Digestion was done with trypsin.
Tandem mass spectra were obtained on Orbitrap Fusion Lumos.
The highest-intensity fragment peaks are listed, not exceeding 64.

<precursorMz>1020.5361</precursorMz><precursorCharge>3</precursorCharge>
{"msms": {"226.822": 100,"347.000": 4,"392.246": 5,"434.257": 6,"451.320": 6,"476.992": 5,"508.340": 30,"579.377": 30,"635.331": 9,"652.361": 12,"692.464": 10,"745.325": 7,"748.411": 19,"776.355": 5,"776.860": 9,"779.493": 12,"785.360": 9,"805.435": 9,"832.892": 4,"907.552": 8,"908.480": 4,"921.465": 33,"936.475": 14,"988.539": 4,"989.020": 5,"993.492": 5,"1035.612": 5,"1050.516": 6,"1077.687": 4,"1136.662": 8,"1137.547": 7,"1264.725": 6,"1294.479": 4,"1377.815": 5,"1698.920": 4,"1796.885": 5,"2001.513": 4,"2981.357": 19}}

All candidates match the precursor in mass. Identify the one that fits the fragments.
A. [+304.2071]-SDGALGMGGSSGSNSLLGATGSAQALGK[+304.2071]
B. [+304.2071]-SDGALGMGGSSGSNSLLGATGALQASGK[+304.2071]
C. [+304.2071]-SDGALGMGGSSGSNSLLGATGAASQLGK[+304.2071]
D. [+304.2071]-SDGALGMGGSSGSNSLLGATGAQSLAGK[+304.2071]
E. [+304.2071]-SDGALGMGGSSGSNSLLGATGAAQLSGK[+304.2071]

Option D. Matched b and y ions stand at 15 for A, 15 for B, 15 for C, 18 for D and 15 for E.

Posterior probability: 99%
Assignments: y2 = 508.34, y3 = 579.38, b5 = 748.41, b7 = 936.48, y5 = 779.49, y4 = 692.46, b6 = 805.44, b4 = 635.33, y6 = 907.55, y9 = 1136.66, b10 = 1137.55, y11 = 1264.73, b9 = 1050.52, y1 = 451.32, y12 = 1377.82, b1 = 392.25, y8 = 1035.61, b8 = 993.49, a7 = 908.48